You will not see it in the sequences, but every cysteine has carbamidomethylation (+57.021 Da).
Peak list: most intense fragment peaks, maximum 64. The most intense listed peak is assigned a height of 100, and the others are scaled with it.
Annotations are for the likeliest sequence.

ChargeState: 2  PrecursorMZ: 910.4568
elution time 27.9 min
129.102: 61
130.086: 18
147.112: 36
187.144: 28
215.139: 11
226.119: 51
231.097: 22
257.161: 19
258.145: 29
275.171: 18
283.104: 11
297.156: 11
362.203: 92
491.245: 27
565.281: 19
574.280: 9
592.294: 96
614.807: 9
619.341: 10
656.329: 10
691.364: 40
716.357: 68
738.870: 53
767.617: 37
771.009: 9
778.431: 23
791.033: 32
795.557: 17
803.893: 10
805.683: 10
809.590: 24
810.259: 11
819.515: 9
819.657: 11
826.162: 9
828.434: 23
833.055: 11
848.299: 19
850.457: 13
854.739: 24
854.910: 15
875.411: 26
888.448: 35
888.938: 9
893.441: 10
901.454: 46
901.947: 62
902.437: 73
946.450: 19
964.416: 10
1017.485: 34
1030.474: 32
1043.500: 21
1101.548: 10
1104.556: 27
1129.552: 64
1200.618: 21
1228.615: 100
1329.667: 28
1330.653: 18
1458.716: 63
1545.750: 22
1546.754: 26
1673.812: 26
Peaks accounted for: 147.112 y1 +K, 275.171 y2 +Q, 362.203 y3 +S, 491.245 y4 +E, 592.294 y5 +T, 691.364 y6 +V, 1104.556 y10, 738.870 y13²⁺ +TRN(+0.98), 215.139 b2 +TI, 716.357 b6, 902.437 b8 +GE, 1030.474 b9 +Q, 1129.552 b10 +V, 565.281 b10²⁺, 1228.615 b11 +V, 614.807 b11²⁺, 1329.667 b12 +T, 1458.716 b13 +E, 1545.750 b14 +S, 1673.812 b15 +Q, 129.102 y1-H2O, 130.086 y1-NH3, 257.161 y2-H2O, 258.145 y2-NH3, 574.280 y5-H2O, 656.329 b12-H2O²⁺, 187.144 a2, 1101.548 a10, 1200.618 a11, 901.454 precursor-H2O²⁺, 901.947 precursor-NH3²⁺, 231.097 internal-ET, 1546.754 b14 iso1
Best match: TIETRN(+0.98)GEQVVTESQK (very strong)
Elemental formula: C74H126N22O31 | Theoretical neutral mass: 1818.8959 Da | Matched intensity: 69% | Bond coverage: 11 of 15 | Protein match: Isoform 2 of Peripherin (PRPH, P41219-2)

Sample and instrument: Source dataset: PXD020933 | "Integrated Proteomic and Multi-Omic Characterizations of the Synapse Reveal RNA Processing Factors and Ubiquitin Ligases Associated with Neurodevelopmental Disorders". The study covers Homo sapiens and Mus musculus. Conditions of this sample: strain: hiPSC-derived induced neurons; material: induced neurons; time: 3 weeks; extract: postsynaptic density fraction. The digestion used trypsin. Instrument: Q Exactive (fragmentation by HCD).